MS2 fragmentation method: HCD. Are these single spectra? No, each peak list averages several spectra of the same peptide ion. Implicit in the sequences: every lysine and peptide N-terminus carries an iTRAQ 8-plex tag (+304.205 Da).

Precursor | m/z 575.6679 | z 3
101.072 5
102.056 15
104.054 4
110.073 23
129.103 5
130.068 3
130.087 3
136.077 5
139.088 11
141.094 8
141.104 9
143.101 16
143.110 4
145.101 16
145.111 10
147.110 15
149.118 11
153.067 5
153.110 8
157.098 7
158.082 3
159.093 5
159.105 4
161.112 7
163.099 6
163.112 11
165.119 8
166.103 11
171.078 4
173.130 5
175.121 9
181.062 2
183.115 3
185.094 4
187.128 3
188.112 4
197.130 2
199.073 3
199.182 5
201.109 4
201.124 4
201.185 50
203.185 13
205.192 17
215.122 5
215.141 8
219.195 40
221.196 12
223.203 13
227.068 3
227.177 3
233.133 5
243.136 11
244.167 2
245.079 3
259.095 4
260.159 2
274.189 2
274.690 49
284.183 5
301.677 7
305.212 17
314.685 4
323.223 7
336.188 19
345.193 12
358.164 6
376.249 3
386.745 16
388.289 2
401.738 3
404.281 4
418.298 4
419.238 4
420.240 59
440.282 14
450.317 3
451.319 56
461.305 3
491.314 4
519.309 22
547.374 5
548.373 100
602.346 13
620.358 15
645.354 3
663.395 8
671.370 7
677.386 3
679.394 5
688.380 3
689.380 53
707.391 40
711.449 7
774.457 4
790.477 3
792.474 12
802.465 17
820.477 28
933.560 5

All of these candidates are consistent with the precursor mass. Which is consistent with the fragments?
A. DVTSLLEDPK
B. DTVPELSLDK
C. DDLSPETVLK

A.

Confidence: 99%
Fragment ions: {"y1": 451.319, "y2": 548.373, "y2^2": 274.690, "y3": 663.395, "b1": 420.240, "b2": 519.309, "b3": 620.358, "b4": 707.391, "b5": 820.477, "b6": 933.560, "b3-18": 602.346, "b4-18": 689.380, "b5-18": 802.465, "a2": 491.314, "a4": 679.394, "a5": 792.474, "internal VT-28": 173.130, "internal VT-18": 183.115, "internal LL-28": 199.182, "internal VT": 201.124, "internal LE-28": 215.141, "internal ED-18": 227.068, "internal LL": 227.177, "internal LE": 243.136, "internal ED": 245.079, "internal LED": 358.164, "imm(E)": 102.056, "tag ion": 305.212}